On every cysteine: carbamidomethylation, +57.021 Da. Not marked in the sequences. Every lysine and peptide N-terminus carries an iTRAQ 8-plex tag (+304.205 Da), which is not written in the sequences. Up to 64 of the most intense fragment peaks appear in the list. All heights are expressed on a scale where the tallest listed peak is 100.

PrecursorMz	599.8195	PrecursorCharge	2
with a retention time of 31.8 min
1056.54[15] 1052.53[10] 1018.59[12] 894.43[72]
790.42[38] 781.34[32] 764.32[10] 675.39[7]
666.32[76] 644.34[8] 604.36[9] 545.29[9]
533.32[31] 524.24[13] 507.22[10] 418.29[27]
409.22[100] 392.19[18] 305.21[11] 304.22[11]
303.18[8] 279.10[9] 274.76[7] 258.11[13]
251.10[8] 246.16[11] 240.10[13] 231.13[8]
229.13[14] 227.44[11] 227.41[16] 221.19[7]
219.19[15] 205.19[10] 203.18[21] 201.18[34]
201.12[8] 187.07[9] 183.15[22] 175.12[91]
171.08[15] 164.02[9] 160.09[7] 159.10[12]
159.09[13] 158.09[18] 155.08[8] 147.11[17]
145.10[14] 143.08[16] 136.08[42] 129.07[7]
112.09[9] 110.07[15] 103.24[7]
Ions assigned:
y1 +R 175.12
y2 +A 246.16
y3 +Y 409.22
y4 +D 524.24
y6 +AA 666.32
y7 +N(+0.98) 781.34
b1 +I 418.29
b2 +N(+0.98) 533.32
b3 +A 604.36
b4 +A 675.39
b5 +D 790.42
y1-NH3 158.09
y2-NH3 229.13
y3-NH3 392.19
y4-NH3 507.22
y7-NH3 764.32
internal AA 143.08
internal N(+0.98)A 187.07
internal N(+0.98)AA 258.11
imm R-NH3 112.09
imm Y 136.08
whole tag 305.21
Possible peptides: {"IN(+0.98)AADYAR": "99%"}
Modified residues: deamidation on N2
Error: -4.3 ppm
Intensity explained: 57%
Bonds covered: 7 of 7
Observed mass: 1197.624 Da

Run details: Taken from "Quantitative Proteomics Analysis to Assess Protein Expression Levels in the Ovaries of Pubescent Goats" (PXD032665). The sample under study is from Capra hircus. The sample: strain: Anhui white goat; material: ovary; itraq mix: prepubertal and pubertal ovaries. Protein digestion was performed with trypsin. Instrument: Q Exactive HF.